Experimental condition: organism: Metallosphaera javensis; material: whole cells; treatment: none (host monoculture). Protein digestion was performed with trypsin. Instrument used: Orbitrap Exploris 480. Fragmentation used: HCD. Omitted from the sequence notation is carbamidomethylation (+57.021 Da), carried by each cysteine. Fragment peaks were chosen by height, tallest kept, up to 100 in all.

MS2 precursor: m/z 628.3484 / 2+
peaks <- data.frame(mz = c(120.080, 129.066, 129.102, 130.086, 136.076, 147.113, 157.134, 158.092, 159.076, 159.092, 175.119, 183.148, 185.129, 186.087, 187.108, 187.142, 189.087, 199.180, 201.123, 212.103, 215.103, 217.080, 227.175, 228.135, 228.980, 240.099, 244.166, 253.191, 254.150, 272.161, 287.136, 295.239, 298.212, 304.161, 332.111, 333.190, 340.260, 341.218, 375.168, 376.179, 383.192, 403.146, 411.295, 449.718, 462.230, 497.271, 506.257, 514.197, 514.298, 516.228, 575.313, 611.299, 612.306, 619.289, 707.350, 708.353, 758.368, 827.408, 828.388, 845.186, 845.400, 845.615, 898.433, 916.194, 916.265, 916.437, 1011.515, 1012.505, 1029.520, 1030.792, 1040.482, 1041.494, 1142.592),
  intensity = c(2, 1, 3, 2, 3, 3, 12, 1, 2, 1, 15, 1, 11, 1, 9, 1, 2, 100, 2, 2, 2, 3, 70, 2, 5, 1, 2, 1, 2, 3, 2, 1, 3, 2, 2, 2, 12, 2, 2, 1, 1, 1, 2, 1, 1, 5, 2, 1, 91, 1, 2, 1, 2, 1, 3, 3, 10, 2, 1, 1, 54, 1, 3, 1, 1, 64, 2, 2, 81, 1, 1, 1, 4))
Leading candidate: LILASEN(+0.98)PIER
Confidence in the match: firm
Modified residues: deamidation on N7
Explained intensity: 87%
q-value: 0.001
Neutral mass: 1254.682 Da
Annotation: 175.119 is y1+, 304.161 is y2+, 514.298 is y4+, 758.368 is y6+, 845.400 is y7+, 916.437 is y8+, 1029.520 is y9+, 227.175 is b2+, 340.260 is b3+, 411.295 is b4+, 158.092 is y1-NH3+, 287.136 is y2-NH3+, 497.271 is y4-NH3+, 898.433 is y8-H2O+, 449.718 is y8-H2O++, 1011.515 is y9-H2O+, 506.257 is y9-H2O++, 199.180 is a2+, 157.134 is internal LA-CO, 159.076 is internal AS, 185.129 is internal LA, 189.087 is internal SE-CO, 217.080 is internal SE, 254.150 is internal LAS-H2O, 272.161 is internal LAS, 298.212 is internal ILA, 332.111 is internal SEN(+0.98), 403.146 is internal ASEN(+0.98)